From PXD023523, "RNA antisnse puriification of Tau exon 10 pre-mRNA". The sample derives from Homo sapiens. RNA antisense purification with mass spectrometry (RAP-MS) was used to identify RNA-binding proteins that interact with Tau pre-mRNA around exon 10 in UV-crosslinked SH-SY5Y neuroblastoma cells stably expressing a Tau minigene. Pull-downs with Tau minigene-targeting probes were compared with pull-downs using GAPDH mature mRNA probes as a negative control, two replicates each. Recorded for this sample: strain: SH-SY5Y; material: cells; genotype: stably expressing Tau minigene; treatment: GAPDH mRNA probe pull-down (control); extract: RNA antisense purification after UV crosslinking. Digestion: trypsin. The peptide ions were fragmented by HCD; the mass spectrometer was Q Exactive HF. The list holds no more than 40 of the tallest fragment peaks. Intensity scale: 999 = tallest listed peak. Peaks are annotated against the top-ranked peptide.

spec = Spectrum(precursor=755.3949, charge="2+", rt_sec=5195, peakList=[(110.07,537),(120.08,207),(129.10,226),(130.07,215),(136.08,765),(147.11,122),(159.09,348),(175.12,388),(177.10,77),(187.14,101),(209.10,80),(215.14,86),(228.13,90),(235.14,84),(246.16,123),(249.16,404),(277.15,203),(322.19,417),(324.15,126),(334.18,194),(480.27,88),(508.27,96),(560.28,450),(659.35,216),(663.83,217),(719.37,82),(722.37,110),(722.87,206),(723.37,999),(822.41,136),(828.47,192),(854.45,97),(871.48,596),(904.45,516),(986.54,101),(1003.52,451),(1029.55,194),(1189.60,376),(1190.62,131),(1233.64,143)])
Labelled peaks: 175.12 -> y1 +R, 871.48 -> y8, 1029.55 -> y10 +GT, 1233.64 -> y12 +GF, 277.15 -> b2 +YL, 334.18 -> b3 +G, 854.45 -> y8-NH3, 249.16 -> a2, 120.08 -> immonium F, 136.08 -> immonium Y
Match: YLGFGTPSNLGK[+43.0058]GR, outside chance